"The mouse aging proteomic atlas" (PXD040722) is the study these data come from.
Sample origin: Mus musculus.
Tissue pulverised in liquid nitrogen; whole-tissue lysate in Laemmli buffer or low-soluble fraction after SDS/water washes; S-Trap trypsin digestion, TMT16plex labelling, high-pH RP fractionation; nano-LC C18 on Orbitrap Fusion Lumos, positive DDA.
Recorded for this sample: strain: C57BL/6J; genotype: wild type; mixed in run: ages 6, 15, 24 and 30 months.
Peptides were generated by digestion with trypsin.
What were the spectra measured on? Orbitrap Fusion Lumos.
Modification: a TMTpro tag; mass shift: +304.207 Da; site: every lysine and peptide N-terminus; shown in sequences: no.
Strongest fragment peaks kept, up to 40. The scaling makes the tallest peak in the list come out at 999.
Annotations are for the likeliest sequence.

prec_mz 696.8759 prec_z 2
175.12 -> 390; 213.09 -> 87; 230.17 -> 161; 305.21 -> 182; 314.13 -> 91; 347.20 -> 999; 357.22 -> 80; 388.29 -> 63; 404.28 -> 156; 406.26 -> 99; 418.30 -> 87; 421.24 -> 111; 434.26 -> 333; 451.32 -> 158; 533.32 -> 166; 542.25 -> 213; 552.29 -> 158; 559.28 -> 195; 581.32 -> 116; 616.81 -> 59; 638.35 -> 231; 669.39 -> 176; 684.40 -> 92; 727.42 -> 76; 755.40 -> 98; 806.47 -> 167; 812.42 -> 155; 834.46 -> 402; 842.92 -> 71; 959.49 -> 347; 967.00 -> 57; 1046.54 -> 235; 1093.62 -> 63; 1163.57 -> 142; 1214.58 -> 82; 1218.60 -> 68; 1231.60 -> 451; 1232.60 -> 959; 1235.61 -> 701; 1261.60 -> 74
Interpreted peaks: 175.12 [y(1) +R], 347.20 [y(3) +TA], 559.28 [y(5) +PD], 755.40 [y(7) +PV], 812.42 [y(8) +G], 959.49 [y(9) +F], 434.26 [b(1) +E], 581.32 [b(2) +F], 638.35 [b(3) +G], 834.46 [b(5) +PV], 1046.54 [b(7) +PD], 542.25 [y(5)-NH3], 406.26 [a(1)], 806.47 [a(5)], 213.09 [internal PD], 314.13 [internal PDT], 305.21 [cleaved tag]
Peptide: EFGPVPDTAR
P(correct): 99%
Competing matches: none close
PTMs: only the fixed ones
Monoisotopic mass: 1391.7370 Da
Precursor mass error: +0.2 ppm
Share of listed intensity explained: 51%
Bond coverage: 6 of 9
Protein match: Aconitate hydratase, mitochondrial (Aco2, Q99KI0)
Protein's organism: Mus musculus
Specificity: one end was not made by the enzyme
Order not shown by the fragments: P4-V5, P6-D7, T8-A9